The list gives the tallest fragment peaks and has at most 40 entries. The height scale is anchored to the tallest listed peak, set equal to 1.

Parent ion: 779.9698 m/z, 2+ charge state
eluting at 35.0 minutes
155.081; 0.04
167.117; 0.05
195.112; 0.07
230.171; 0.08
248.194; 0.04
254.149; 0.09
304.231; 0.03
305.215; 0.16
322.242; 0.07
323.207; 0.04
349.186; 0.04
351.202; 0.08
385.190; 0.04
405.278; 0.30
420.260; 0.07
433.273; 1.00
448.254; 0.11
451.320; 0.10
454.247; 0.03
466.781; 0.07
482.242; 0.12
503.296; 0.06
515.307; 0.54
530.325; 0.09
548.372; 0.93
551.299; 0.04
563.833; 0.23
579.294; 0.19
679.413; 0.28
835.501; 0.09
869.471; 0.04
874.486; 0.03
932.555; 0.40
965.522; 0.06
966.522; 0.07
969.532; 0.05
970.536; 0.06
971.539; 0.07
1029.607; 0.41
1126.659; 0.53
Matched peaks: b_1 433.273; y_2 548.372; y_7(2+) 515.307; y_8 1126.659; y_7 1029.607; y_6 932.555; a_1 405.278; y_3 679.413; y_8(2+) 563.833; int(PPPGVM) 579.294; whole tag 305.215; int(PPGVM) 482.242; int(PPPGV) 448.254; y_1 451.320; int(PGV) 254.149; y_5 835.501; b_2 530.325; int(PPGV) 351.202; y_6(2+) 466.781; int(PP) 195.112; int(PP-CO) 167.117; int(PG) 155.081; int(PGVM) 385.190; int(PPPG) 349.186
Proposed peptides:
* [+304.2071]-QPPPGVMPK[+304.2071] [very high, 99%]
Chemical formula: C59[13C]14H121N13[15N]4O17S; Error: +3.4 ppm; Bond coverage: 7 of 8; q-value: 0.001; From protein: CCR4-NOT transcription complex subunit 1 (CNOT1, A5YKK6); Protein's organism: Homo sapiens; Measured neutral mass: 1557.925 Da

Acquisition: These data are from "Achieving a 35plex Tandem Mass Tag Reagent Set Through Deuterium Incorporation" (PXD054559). The sample is from Homo sapiens. Proteolytic enzyme: trypsin. Fragmentation: HCD.